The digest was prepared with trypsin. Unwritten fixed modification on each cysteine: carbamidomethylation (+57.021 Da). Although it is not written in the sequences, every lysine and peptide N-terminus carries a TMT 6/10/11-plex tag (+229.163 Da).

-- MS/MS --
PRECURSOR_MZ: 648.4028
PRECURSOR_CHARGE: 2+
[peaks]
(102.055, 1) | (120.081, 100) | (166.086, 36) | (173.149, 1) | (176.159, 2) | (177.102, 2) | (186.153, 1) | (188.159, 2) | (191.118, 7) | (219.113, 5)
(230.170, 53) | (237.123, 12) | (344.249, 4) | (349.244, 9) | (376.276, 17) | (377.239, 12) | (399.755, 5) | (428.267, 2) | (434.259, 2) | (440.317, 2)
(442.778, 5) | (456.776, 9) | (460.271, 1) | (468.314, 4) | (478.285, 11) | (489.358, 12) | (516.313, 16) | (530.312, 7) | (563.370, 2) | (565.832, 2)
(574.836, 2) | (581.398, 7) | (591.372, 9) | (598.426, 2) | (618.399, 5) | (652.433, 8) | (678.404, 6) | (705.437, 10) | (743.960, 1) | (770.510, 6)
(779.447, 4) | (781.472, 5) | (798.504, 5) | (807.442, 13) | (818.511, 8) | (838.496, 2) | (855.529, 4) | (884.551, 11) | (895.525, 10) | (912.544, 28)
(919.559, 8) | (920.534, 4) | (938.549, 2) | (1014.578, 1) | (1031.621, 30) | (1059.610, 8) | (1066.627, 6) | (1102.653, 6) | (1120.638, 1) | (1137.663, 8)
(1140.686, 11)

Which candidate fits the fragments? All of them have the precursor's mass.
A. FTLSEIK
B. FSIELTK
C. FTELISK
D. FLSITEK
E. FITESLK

Candidate A. Matched b and y ions: 12 for A, 4 for B, 6 for C, 4 for D and 8 for E.

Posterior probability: 0.98
Fragment ions: 102.055: Imm-E | 120.081: Imm-F | 230.170: tag ion | 349.244: a1 | 376.276: y1 | 377.239: b1 | 460.271: b2-H2O | 478.285: b2 | 489.358: y2 | 563.370: a3 | 591.372: b3 | 618.399: y3 | 678.404: b4 | 705.437: y4 | 779.447: a5 | 807.442: b5 | 818.511: y5 | 919.559: y6 | 920.534: b6